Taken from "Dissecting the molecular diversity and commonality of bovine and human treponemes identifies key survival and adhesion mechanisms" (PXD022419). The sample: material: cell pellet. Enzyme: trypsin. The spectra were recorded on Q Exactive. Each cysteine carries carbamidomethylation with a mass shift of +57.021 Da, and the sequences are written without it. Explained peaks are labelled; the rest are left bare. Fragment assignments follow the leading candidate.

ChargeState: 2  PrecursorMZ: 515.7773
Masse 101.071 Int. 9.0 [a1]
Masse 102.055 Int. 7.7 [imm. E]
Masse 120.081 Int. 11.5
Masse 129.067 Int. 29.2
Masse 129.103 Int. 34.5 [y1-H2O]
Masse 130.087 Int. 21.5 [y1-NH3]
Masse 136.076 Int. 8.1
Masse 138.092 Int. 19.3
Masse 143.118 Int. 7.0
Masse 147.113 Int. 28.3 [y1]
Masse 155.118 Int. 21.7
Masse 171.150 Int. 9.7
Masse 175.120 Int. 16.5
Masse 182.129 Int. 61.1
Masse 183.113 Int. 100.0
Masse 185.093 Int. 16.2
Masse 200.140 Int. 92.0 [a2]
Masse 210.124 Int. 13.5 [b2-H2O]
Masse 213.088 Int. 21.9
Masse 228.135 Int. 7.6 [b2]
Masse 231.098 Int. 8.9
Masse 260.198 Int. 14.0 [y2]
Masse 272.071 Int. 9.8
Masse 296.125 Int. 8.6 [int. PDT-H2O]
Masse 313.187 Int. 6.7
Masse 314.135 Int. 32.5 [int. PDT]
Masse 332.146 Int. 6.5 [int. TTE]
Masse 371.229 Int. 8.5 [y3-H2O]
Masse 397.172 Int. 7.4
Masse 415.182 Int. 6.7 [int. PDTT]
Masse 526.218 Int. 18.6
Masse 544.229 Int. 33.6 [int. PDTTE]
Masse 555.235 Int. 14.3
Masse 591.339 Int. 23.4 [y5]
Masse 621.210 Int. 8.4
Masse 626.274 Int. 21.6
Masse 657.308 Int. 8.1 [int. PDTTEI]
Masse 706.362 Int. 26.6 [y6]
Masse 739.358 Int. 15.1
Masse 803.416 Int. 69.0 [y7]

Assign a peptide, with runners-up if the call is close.
QVPDTTEIK (confidence 99%)

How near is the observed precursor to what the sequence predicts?
The calculated value is m/z 515.7744, and the resulting error is +5.6 ppm.

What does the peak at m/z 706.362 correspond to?
m/z 706.362, ion y6, the last 6 residues (DTTEIK), charge 1+.

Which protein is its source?
Electron transfer flavoprotein subunit beta (etfB, A0A0B7GYW9, Treponema phagedenis), residues 9 to 17.

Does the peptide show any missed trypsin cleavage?
No missed cleavages.